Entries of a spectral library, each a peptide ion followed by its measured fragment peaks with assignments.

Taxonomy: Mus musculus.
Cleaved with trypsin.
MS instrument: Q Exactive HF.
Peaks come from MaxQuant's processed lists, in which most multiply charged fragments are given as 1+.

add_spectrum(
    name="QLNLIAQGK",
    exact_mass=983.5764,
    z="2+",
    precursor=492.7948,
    peaks=[(141.065,4),(143.118,17),(147.113,13,"y1"),(159.091,4),(169.133,3),(171.112,6),(175.119,7),(183.076,4),(185.128,4,"IA internal"),(185.164,4),(186.123,6,"y2-18"),(187.144,9),(196.144,23),(197.128,42),(199.180,11,"LI-28 internal"),(200.103,7,"AQ internal"),(200.139,12,"LN-28 internal"),(201.123,5),(204.134,34,"y2"),(214.154,34,"a2"),(215.139,5),(224.139,16,"b2-18"),(225.123,14,"b2-17"),(227.175,5,"LI internal"),(228.134,11,"LN internal"),(229.118,3),(232.140,5),(234.144,4),(242.149,11,"b2"),(296.196,4),(303.500,4),(313.186,3,"IAQ internal"),(314.181,10,"y3-18"),(315.166,17,"y3-17"),(332.192,21,"y3"),(338.182,12,"b3-18"),(339.165,76,"b3-17"),(341.217,13,"LNL internal"),(355.196,4),(356.192,6,"b3"),(368.192,5),(386.202,4,"y4-17"),(403.229,100,"y4"),(407.228,5),(423.271,4),(424.254,13),(451.265,15,"b4-18"),(452.248,17,"b4-17"),(516.313,62,"y5"),(520.311,15),(564.350,9,"b5-18"),(581.293,5),(621.283,4),(623.339,13),(629.397,26,"y6"),(635.386,9,"b6-18"),(680.360,24),(718.336,8),(726.415,7,"y7-17"),(743.439,78,"y7"),(757.348,5),(856.523,7,"y8"),(949.545,13),(966.571,92)]
)
Posterior probability: 99%